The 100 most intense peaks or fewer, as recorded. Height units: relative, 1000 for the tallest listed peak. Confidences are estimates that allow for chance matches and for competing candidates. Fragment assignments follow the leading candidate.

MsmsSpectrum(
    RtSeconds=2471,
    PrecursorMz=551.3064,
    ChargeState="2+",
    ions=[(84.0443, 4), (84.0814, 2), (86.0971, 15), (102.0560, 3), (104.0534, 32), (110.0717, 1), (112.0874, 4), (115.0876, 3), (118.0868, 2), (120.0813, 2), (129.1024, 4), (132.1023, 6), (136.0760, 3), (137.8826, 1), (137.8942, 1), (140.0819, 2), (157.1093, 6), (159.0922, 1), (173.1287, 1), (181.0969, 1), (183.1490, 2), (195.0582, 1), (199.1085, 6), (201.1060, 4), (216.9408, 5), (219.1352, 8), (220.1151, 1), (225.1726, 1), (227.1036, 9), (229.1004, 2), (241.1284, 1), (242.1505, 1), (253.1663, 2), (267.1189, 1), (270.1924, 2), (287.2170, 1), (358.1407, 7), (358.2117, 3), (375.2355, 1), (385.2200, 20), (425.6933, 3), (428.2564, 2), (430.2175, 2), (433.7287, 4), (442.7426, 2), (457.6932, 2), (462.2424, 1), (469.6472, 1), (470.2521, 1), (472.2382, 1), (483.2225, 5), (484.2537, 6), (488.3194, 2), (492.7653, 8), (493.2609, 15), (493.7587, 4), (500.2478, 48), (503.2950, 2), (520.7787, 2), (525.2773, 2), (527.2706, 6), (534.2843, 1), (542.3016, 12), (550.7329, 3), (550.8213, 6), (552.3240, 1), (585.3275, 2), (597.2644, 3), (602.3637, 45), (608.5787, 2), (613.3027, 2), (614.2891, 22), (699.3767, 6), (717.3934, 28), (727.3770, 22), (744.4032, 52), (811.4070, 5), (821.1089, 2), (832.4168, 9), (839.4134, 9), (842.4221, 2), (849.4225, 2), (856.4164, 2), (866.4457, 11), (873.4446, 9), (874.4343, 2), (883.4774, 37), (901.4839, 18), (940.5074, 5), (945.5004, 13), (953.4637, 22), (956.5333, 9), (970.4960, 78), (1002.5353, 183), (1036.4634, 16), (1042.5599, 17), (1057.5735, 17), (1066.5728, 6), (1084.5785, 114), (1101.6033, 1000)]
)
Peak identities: 118.0868 = y1 +V, 219.1352 = y2 +T, 375.2355 = y3 +R, 488.3194 = y4 +I, 602.3637 = y5 +N, 717.3934 = y6 +D, 832.4168 = y7 +D, 945.5004 = y8 +L, 270.1924 = b2 +RL, 385.2200 = b3 +D, 500.2478 = b4 +D, 614.2891 = b5 +N, 727.3770 = b6 +I, 883.4774 = b7 +R, 492.7653 = b8^2+ +T, 358.2117 = y3-NH3, 699.3767 = y6-H2O, 253.1663 = b2-NH3, 483.2225 = b4-NH3, 597.2644 = b5-NH3, 866.4457 = b7-NH3, 433.7287 = b7-NH3^2+, 484.2537 = b8-NH3^2+, 542.3016 = prec-H2O^2+, 1101.6033 = prec, 86.0971 = immonium L/I, 112.0874 = immonium R-NH3
Leading candidate: RLDDNIRTV 90%
PTMs: none; Bonds covered: 8 of 8; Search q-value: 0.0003; Protein: Vacuolar protein sorting-associated protein 53 homolog (VPS53, Q5VIR6); Taxon: Homo sapiens; Order not shown by the fragments: none

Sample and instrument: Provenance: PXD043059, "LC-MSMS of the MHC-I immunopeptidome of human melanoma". The specimen is from Homo sapiens. Sample details: extract: MHC class I immunoprecipitated peptides. No protease digestion was performed before the peptides were measured. MS used: orbitrap.